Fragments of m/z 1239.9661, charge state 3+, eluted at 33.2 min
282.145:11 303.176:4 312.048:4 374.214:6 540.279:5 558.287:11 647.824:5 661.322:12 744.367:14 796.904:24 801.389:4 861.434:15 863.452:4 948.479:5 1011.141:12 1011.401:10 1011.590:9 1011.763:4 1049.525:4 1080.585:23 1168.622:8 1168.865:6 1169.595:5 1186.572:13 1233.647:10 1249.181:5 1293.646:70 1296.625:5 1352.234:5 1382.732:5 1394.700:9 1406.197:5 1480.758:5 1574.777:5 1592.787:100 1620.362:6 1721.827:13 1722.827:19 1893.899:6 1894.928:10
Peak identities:
303.18  y3 +GAR
374.21  y4 +A
661.32  y7 +SAE
861.43  y9 +SL
948.48  y10 +S
1049.53  y11 +T
1293.65  y13 +PF
1394.70  y14 +T
1592.79  y16 +PT
796.90  y16²⁺
1721.83  y17 +E
1893.90  y19 +TA
558.29  b6
744.37  b7 +W
801.39  b8 +G
1186.57  b12
1574.78  y16-H2O
540.28  b6-H2O
1480.76  b16-H2O
1722.83  y17 isotope
Best hit: GAQSTLWGSQAVGGVVNIVTAEPTTPFTSSLSAEAGAR
Confidence: 90%
Mods: none | Elemental formula: C161H257N45O56 | Error: +3.2 ppm | Share of listed intensity explained: 69% | Bond coverage: 15 of 37 | Species: Caulobacter vibrioides

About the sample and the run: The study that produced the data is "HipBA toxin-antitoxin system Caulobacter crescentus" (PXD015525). This one is from Caulobacter vibrioides NA1000. Conditions of this sample: strain: NA1000; material: cells; genotype: wild type; time: exponential phase; medium: PYE; extract: SCX fraction, IMAC phosphopeptide enrichment. Protease used: trypsin. MS/MS on Q Exactive, fragmentation by HCD.